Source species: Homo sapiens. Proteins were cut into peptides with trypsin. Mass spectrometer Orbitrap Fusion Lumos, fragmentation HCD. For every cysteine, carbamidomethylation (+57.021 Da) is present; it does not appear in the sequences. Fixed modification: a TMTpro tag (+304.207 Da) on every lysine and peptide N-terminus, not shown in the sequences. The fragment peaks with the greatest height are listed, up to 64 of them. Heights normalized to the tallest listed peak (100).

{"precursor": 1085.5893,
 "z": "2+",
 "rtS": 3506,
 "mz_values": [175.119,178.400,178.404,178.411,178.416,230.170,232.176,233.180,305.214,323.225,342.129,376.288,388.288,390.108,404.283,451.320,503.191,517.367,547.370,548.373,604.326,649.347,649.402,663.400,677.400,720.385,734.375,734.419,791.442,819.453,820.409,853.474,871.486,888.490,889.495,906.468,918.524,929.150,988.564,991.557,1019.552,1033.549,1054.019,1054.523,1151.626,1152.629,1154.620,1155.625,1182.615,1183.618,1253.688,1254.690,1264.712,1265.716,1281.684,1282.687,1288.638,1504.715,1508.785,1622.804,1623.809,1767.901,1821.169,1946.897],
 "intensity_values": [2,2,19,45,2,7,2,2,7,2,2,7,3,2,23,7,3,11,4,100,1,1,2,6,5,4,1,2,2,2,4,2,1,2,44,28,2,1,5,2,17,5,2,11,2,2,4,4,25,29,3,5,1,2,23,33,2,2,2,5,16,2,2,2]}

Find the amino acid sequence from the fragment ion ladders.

Precursor record: m/z 1085.5893 | charge 2+ | neutral mass 2169.164 Da.

Stepping through the y ions from the C-terminus, beginning from water plus a proton (19.018):
y1 451.320: +432.302 = K(+304.21)
y2 548.373: +97.053 = P
y3 663.400: +115.027 = D
y5 889.495: +226.095 = a gap consistent with E + P
y6 988.564: +99.069 = V
y7 1151.626: +163.062 = Y
y8 1264.712: +113.086 = L/I
Last y ion to MH+: 905.46 = an unread stretch

b series, N-terminal end first, starting from the mass of a proton (1.007):
b1 404.283: +403.276 = V with the terminal +304.21
b2 517.367: +113.084 = L/I
b3 677.400: +160.033 = C(+57.02)
b4 734.419: +57.019 = G
b5 791.442: +57.023 = G
b6 906.468: +115.026 = D
b7 1019.552: +113.084 = L/I
b8 1182.615: +163.063 = Y
b9 1281.684: +99.069 = V
b? 1622.804: +341.120 = an unread stretch
Beyond the last b ion, up to the whole peptide (MH+, less water): 529.36 = a gap consistent with K(+304.21) + P

Result: VLCGGDLYV{226.095}DPK, incomplete where a mass is shown. Any L could be I.

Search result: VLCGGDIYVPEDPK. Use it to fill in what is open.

PE accounts for the 226.095 gap (calc. 226.095).
Total: 2169.164 Da calculated, 2169.164 Da from the precursor.

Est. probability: 99%
Annotation: 305.214 (cleaved tag), 342.129 (internal-PED), 376.288 (a1), 390.108 (internal-CGGD), 404.283 (b1), 451.320 (y1), 517.367 (b2), 548.373 (y2), 649.402 (a3), 663.400 (y3), 677.400 (b3), 734.419 (b4), 791.442 (b5), 871.486 (y5-H2O), 889.495 (y5), 906.468 (b6), 988.564 (y6), 991.557 (a7), 1019.552 (b7), 1151.626 (y7), 1152.629 (y7 isotope), 1154.620 (a8), 1155.625 (a8 isotope), 1182.615 (b8), 1183.618 (b8 isotope), 1253.688 (a9), 1264.712 (y8), 1265.716 (y8 isotope), 1281.684 (b9), 1282.687 (b9 isotope), 1622.804 (b12)